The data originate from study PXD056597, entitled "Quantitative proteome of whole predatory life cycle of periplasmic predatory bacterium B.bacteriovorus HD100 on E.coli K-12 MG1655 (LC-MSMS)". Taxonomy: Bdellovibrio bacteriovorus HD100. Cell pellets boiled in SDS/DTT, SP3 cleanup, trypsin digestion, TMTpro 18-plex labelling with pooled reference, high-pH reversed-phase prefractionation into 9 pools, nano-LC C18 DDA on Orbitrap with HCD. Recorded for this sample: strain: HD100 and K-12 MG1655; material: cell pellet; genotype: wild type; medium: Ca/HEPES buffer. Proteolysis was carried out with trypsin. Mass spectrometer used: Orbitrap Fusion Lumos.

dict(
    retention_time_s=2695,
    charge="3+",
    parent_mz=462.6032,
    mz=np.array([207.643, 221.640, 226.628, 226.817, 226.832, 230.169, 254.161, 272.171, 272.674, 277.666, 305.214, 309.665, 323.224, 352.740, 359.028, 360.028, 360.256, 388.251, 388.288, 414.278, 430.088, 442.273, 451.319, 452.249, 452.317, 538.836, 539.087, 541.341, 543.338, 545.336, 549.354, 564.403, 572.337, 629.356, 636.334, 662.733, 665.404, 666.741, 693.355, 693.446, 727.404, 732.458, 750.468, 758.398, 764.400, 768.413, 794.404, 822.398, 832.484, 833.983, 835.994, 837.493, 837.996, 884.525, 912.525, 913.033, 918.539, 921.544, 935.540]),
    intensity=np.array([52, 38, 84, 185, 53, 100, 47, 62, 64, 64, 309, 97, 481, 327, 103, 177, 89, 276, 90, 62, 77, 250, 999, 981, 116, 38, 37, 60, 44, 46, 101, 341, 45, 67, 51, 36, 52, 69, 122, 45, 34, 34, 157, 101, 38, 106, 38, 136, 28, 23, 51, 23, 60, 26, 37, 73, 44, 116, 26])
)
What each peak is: 305.214: cleaved tag | 451.319: y1 | 452.249: b1 | 564.403: y2 | 572.337: b3-CH4SO | 629.356: b4-CH4SO | 636.334: b3 | 693.355: b4 | 693.446: y3 | 732.458: y4-H2O | 750.468: y4 | 758.398: b5-CH4SO | 794.404: a5 | 822.398: b5 | 837.493: y5
Candidates, best first: {"[TMTpro]-M[Oxidation]PSGELK[TMTpro]": "99%"}
Mods: a TMTpro tag on the N-terminus, oxidation on M1 and a TMTpro tag on K7
Elemental formula: C48[13C]14H106N10[15N]4O18S
Precursor error: -0.3 ppm
Share of listed intensity explained: 46%
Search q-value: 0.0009
From protein: Large ribosomal subunit protein uL2 (rplB, Q6MJ17)
Position in protein: 176-182
Protein's organism: Bdellovibrio bacteriovorus
Measured neutral mass: 1384.788 Da
Residues the ladder does not order: none